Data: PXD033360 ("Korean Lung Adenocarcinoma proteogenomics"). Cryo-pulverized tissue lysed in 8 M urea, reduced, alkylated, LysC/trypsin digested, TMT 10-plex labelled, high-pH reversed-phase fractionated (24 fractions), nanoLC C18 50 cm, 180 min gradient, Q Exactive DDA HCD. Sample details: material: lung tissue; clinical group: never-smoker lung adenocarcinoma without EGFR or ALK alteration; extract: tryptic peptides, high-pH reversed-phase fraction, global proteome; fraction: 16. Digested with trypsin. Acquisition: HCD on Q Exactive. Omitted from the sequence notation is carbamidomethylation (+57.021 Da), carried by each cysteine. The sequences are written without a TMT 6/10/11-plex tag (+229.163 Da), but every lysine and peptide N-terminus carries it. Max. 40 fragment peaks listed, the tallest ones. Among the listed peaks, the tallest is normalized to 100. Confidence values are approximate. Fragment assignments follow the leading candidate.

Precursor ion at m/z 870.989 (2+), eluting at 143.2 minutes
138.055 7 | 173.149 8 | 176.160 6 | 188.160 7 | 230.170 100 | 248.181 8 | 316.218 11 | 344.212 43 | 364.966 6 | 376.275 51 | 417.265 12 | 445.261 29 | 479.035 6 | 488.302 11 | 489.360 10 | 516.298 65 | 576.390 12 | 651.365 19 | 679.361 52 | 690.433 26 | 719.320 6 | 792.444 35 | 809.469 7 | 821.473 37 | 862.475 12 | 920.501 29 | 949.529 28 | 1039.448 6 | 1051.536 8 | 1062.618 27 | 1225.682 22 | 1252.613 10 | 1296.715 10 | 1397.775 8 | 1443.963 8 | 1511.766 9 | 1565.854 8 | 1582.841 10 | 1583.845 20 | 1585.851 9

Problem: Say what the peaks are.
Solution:
- 376.275: y1
- 489.360: y2
- 576.390: y3
- 690.433: y4
- 821.473: y5
- 949.529: y6
- 1062.618: y7
- 1225.682: y8
- 1296.715: y9
- 1397.775: y10
- 344.212: b1
- 445.261: b2
- 516.298: b3
- 679.361: b4
- 792.444: b5
- 920.501: b6
- 1051.536: b7
- 1252.613: b9
- 316.218: a1
- 417.265: a2
- 488.302: a3
- 651.365: a4
- 862.475: parent-NH3 2+
- 230.170: tag ion

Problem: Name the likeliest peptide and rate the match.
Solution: NTAYLQMNSLK (very high)